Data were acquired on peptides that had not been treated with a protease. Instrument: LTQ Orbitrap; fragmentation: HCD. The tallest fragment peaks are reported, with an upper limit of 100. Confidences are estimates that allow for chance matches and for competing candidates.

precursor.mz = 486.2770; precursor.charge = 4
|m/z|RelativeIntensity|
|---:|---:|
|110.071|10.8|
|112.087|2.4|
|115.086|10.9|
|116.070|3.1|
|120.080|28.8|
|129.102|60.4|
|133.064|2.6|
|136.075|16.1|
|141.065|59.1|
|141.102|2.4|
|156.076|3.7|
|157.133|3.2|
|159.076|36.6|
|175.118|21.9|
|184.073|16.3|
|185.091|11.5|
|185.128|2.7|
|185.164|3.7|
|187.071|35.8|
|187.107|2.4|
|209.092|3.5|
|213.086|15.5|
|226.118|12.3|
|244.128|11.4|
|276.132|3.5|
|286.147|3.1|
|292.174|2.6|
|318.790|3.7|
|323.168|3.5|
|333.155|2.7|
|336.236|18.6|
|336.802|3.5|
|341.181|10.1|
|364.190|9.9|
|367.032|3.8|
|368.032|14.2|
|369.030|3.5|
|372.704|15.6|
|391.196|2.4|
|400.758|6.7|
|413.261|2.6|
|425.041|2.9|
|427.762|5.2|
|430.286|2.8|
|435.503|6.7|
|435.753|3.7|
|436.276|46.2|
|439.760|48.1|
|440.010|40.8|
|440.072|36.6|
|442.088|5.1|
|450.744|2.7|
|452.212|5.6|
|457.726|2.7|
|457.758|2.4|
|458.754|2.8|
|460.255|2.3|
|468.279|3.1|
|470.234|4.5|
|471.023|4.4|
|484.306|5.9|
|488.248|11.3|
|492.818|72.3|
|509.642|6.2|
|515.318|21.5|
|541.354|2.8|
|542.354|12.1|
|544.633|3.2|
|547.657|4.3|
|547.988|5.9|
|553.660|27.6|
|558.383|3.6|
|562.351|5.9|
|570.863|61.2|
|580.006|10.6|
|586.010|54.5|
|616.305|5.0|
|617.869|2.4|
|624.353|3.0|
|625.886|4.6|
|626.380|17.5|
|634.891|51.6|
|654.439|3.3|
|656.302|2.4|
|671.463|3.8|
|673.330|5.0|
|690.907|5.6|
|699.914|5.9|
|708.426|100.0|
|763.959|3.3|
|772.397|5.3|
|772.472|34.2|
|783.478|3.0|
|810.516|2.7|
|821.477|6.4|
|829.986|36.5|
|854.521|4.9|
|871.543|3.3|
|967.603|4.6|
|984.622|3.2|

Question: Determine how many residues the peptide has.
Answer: Its length is 17 residues.

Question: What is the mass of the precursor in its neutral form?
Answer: Neutral mass: 1941.079 Da; formula: (m/z − 1.00728) × 4.

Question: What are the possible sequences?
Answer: ADPDKFQGVIAELKVRR
Match confidence: 99%
Close rivals: none

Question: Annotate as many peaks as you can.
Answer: 112.09 (imm. R-NH3), 120.08 (imm. F), 157.13 (internal IA-CO), 159.08 (a2), 175.12 (y1), 185.09 (internal DP-CO), 185.13 (internal IA), 187.07 (b2), 213.09 (internal DP), 244.13 (internal DK), 276.13 (internal FQ), 333.16 (internal FQG), 336.24 (y5^2), 341.18 (internal PDK), 391.20 (internal DKF), 400.76 (y6^2), 413.26 (y3-NH3), 427.76 (y7-NH3^2), 430.29 (y3), 436.28 (y7^2), 439.76 (y15^4), 440.01 (y15^4 isotope), 484.31 (y8-NH3^2), 488.25 (internal PDKF), 492.82 (y8^2), 515.32 (y13^3), 541.35 (y4-NH3), 542.35 (y9^2), 553.66 (y14^3), 558.38 (y4), 562.35 (y10-NH3^2), 570.86 (y10^2), 586.01 (y15^3), 616.31 (internal PDKFQ), 624.35 (y16^3), 625.89 (y11-H2O^2), 626.38 (y11-NH3^2), 634.89 (y11^2), 654.44 (y5-NH3), 656.30 (b6-H2O), 671.46 (y5), 673.33 (internal PDKFQG), 699.91 (y12-NH3^2), 708.43 (y12^2), 763.96 (y13-NH3^2), 772.47 (y13^2), 783.48 (y6-NH3), 821.48 (y14-NH3^2), 829.99 (y14^2), 854.52 (y7-NH3), 871.54 (y7), 967.60 (y8-NH3), 984.62 (y8)